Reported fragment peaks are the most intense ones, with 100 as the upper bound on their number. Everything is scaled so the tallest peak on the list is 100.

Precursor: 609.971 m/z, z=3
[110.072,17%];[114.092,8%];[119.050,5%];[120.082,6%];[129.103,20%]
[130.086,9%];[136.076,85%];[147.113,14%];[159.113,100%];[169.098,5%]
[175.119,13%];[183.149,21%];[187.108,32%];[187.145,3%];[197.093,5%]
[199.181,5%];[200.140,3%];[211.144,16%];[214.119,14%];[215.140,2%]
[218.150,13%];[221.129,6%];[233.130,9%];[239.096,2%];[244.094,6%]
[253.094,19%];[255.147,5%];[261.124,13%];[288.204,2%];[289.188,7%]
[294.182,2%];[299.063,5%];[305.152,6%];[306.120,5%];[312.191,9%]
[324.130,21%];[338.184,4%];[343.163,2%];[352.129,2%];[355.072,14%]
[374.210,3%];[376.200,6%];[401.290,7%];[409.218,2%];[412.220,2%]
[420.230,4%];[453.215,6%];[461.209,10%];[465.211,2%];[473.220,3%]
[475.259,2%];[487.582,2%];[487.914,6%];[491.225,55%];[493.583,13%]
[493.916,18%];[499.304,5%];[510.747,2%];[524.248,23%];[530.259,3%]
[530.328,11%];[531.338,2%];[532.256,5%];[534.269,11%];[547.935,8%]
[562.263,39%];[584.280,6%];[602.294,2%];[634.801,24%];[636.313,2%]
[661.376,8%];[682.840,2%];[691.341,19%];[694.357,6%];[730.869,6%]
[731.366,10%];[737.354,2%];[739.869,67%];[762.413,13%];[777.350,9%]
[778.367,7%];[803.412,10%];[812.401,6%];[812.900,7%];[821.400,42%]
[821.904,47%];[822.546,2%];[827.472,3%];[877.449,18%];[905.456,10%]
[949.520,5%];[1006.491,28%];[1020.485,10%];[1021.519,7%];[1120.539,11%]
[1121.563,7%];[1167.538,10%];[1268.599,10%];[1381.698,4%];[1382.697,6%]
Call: SVYPLTFDKNENMAAK
Probability: 0.99
Could also be: none
Chemical formula: C81H126N20O26S; Source protein: Guanine nucleotide-binding protein subunit beta-5 (GNB5, O14775); Protein positions: 172-187; Observed mass: 1826.891 Da; Residues the ladder does not order: S1-V2, N10-E11
Annotated peaks: immonium F 120.082 | y1-H2O 129.103 | y1-NH3 130.086 | immonium Y 136.076 | y1 147.113 | a2 159.113 | b2-H2O 169.098 | int PL-CO 183.149 | b2 187.108 | int LT-CO 187.145 | y2-H2O 200.140 | int PL 211.144 | int LT 215.140 | y2 218.150 | int YP-CO 233.130 | int NE 244.094 | int YP 261.124 | y3 289.188 | int PLT-H2O 294.182 | int PLT 312.191 | int YPL 374.210 | y4 420.230 | int YPLT 475.259 | y13^3 493.583 | y13^3 M+1 493.916 | y9^2 510.747 | y5 534.269 | y14^3 547.935 | y10^2 584.280 | y11^2 634.801 | y12-NH3^2 682.840 | y12^2 691.341 | y13-H2O^2 730.869 | y13-NH3^2 731.366 | y13^2 739.869 | y7 777.350 | y14-H2O^2 812.401 | y14-NH3^2 812.900 | y14^2 821.400 | y14^2 M+1 821.904 | y8 905.456 | y9 1020.485 | y10 1167.538 | y11 1268.599 | y12 1381.698 | y12 M+1 1382.697

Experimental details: Material from Homo sapiens was analysed. Fragmentation was done with HCD.